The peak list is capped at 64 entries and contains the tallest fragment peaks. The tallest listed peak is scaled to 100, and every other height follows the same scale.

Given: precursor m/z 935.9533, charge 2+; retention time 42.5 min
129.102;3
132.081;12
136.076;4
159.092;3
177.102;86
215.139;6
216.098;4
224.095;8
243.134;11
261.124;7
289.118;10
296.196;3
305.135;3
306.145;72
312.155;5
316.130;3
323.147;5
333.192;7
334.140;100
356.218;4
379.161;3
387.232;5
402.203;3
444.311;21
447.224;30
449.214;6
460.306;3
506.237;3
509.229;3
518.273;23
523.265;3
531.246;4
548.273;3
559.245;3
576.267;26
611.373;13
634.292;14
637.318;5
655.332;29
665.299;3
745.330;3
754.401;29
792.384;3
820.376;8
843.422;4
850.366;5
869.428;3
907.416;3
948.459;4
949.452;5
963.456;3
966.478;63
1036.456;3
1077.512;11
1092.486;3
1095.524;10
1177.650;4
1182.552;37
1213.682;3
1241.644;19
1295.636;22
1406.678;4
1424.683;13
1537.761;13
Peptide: [+57.0215]-FEIELSEPDVHGQWK
Confidence: 70%
Measured neutral mass: 1869.892 Da
Peak annotations: 129.102 is y1-H2O, 159.092 is imm(W), 177.102 is a1, 215.139 is int EI-CO, 243.134 is int EI, 306.145 is a2, 312.155 is int PDV, 316.130 is b2-H2O, 323.147 is int HGQ, 333.192 is y2, 334.140 is b2, 356.218 is int IEL, 447.224 is b3, 449.214 is int PDVH, 506.237 is int PDVHG, 509.229 is int HGQW, 518.273 is y4, 548.273 is a4, 576.267 is b4, 634.292 is int PDVHGQ, 655.332 is y5, 754.401 is y6, 869.428 is y7, 949.452 is y8-NH3, 966.478 is y8, 1077.512 is y9-H2O, 1095.524 is y9, 1182.552 is y10, 1295.636 is y11, 1406.678 is y12-H2O, 1424.683 is y12, 1537.761 is y13

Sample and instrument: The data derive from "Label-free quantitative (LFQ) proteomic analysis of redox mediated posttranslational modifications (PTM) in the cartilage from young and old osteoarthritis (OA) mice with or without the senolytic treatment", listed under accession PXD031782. Sample organism: Mus musculus. The sample: strain: C57BL/6; material: knee joint cartilage; health: osteoarthritis (anterior cruciate ligament transection). Digestion protease: trypsin. Note that the instrument was Q Exactive HF.